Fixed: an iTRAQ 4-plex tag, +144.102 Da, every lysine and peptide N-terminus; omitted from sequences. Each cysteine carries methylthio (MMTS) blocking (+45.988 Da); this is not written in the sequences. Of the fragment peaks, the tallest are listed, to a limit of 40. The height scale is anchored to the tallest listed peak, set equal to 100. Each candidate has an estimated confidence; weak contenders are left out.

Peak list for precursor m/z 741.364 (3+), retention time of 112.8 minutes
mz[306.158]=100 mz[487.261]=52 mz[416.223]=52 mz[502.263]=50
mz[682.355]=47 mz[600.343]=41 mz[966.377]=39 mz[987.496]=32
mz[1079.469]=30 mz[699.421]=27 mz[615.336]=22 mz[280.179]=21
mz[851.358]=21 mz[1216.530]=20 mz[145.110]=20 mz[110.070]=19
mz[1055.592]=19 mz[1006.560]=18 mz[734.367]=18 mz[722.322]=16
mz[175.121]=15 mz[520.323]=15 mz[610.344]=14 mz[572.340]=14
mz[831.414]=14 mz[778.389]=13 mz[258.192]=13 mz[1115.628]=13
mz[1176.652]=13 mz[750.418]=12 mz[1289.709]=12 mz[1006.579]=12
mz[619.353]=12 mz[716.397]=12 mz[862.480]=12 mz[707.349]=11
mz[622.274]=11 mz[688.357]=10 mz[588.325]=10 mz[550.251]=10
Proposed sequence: LEDLYAGVDDPRLAEDMR
Conf.: 0.90
Elemental formula: C92[13C]3H152N25[15N]O33S | Monoisotopic mass: 2221.0807 Da | Matched intensity: 28% | Cleavages seen: 6 of 17 | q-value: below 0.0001 | Protein match: Oligoendopeptidase F (DN052_09705, A0A2W1KG32) | Protein positions: 19-36 | Precursor neutral mass: 2221.070 Da
Fragment annotation: 306.158 y2, 502.263 b3, 987.496 y8, 615.336 b4, 145.110 whole tag, 175.121 y1, 258.192 b1

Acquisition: The sample comes from Acidithiobacillus ferrooxidans ATCC 53993. Recorded for this sample: strain: ATCC 53993; material: cells; itraq mix: control (114), adapted to 100 mM CdSO4 (115), 60 min shock in 75 mM CdSO4 (116). The digestion used trypsin. The instrument used was TripleTOF 5600.